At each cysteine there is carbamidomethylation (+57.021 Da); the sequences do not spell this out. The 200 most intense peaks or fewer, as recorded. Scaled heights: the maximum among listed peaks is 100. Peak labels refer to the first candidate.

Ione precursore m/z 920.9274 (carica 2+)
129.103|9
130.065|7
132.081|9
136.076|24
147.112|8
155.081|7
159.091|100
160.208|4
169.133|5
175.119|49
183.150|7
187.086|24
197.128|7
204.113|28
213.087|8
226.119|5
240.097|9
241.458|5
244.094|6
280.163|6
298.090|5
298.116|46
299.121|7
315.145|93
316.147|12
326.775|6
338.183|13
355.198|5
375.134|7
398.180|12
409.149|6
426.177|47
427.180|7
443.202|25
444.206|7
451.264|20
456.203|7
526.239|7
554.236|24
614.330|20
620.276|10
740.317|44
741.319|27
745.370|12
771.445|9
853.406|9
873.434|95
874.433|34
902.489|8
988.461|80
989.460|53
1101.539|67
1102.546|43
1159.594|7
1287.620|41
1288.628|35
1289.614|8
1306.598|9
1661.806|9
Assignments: Imm-Y 136.076, Imm-W 159.091, y1 175.119, b2 240.097, internal DGA 244.094, internal QW 315.145, internal QW isotope 316.147, y2 338.183, internal DGAM 375.134, a3 398.180, b3-NH3 409.149, b3 426.177, b3 isotope 427.180, internal QWQ 443.202, internal QWQ isotope 444.206, y3 451.264, a4 526.239, b4 554.236, y4 614.330, b5 740.317, b5 isotope 741.319, y5 745.370, b6 853.406, y7 873.434, y7 isotope 874.433, y8 988.461, y8 isotope 989.460, y9 1101.539, y9 isotope 1102.546, y10 1287.620, y10 isotope 1288.628
What it could be:
1) [-17.0265]-QQWQWIDGAMYLYR | very high
Modified residues: cyclisation to pyroglutamate on the N-terminus | Share of listed intensity explained: 79% | Bond coverage: 11 of 13 | Organism: Homo sapiens | Neutral mass: 1839.840 Da | Stretches of unproven order: Q1-Q2, G8-A9

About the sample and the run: The sample under study is from Homo sapiens. Sample details: material: colon mucosa biopsy; clinical group: rheumatoid arthritis, gastrointestinal healthy; method: label-free LC-MS/MS, Q Exactive Plus, positive DDA. Peptides were generated by digestion with trypsin. Tandem mass spectra were obtained by HCD.